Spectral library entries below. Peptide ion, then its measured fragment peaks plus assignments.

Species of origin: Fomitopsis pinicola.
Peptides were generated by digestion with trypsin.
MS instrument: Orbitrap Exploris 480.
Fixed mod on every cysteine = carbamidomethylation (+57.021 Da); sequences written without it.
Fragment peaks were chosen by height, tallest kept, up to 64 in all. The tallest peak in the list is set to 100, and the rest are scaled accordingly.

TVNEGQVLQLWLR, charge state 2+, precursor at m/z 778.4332
```text
226.551;100
136.077;21
120.081;17
1112.660;16 y9
173.129;14 a2
828.503;14 y6
510.218;14
927.574;12 y7
175.120;10 y1
474.275;9 y3
201.124;8 b2
575.316;7
1355.707;7
244.092;6
715.425;6 y5
226.525;5
199.181;5
623.301;5
311.170;5
573.692;5
983.603;5
299.140;5
227.176;5
653.282;5
129.102;4
608.711;4
159.491;4
193.595;4
```
Confidence: 0.99